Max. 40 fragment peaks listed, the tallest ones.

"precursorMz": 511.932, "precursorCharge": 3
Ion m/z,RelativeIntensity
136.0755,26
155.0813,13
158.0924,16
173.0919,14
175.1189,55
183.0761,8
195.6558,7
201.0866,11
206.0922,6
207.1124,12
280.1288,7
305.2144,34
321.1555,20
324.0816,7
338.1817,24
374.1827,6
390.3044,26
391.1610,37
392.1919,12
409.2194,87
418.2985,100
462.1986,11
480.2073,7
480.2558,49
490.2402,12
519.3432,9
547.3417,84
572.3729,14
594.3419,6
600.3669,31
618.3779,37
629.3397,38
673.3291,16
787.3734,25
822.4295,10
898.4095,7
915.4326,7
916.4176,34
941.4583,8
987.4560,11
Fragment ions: 175.1189 is y1 +R; 787.3734 is y6; 916.4176 is y7 +E; 618.3779 is b3 +(+304.21)-VVD; 158.0924 is y1-17; 898.4095 is y7-18; 600.3669 is b3-18; 305.2144 is whole tag
Candidate: (+304.21)-VVDEDPDERR
How sure: 0.90
PTMs: a TMTpro tag on the N-terminus | Formula: C57[13C]7H105N17[15N]2O24 | Calculated mass: 1532.7755 Da | Intensity explained: 25% | Backbone bonds with an ion: 3 of 9 | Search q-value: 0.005 | Source protein: Cyclic AMP-responsive element-binding protein 5 (CREB5, Q02930) | Protein positions: 369-378 | Precursor neutral mass: 1532.774 Da | Stretches of unproven order: V1-D3, D5-R9

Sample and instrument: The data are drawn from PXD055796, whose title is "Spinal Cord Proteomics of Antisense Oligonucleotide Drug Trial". Species sampled: Homo sapiens. Conditions of this sample: run type: fraction series; material: spinal cord tissue; extract: high-pH reversed-phase peptide fraction; fraction: 57. Cleaved with trypsin. The instrument was Orbitrap Astral, and the fragmentation method was HCD.